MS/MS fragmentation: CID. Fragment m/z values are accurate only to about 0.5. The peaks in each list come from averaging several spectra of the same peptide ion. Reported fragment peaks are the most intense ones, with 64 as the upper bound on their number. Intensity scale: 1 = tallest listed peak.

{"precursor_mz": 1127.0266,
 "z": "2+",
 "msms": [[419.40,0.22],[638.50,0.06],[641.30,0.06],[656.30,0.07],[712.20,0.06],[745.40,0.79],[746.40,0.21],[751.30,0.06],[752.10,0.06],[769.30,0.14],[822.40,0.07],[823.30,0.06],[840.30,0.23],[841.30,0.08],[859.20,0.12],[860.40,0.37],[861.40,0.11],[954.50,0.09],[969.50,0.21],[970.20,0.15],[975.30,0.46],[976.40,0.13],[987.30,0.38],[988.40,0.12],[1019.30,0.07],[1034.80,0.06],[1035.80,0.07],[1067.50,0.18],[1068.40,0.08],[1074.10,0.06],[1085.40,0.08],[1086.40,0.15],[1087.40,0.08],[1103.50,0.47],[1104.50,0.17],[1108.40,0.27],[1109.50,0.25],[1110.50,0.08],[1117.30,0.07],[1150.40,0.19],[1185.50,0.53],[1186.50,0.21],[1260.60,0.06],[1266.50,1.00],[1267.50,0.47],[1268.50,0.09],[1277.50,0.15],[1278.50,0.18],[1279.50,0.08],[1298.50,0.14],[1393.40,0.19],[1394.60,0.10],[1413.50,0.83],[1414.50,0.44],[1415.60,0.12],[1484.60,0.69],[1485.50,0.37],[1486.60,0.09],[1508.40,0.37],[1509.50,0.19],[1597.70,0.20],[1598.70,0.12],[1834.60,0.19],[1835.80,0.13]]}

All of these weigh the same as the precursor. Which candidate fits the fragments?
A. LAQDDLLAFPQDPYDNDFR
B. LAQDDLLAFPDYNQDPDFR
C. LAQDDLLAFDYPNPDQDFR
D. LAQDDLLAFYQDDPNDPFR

LAQDDLLAFYQDDPNDPFR, listed as D.

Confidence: 0.99
What each peak is: y10 1266.50, y11 1413.50, y6 745.40, y12 1484.60, y9 1103.50, y10 iso1 1267.50, y8 975.30, y11 iso1 1414.50, b9 987.30, y12 iso1 1485.50, y7 860.40, b13 1508.40, b8 840.30, y6 iso1 746.40, b9-H2O 969.50, y13 1597.70, b10 1150.40, b16 1834.60, b13 iso1 1509.50, b12 1393.40, b11 1278.50, y9 iso1 1104.50, y9-NH3 1086.40, b7 769.30, y8 iso1 976.40, y13 iso1 1598.70, b9 iso1 988.40, y7 iso1 861.40, b12 iso1 1394.60, y9-NH3 iso1 1087.40, y9-H2O 1085.40, b11 iso1 1279.50, b8 iso1 841.30, b8-H2O 822.40, b6 656.30, y17++ 1034.80, b11-H2O 1260.60, b7-H2O 751.30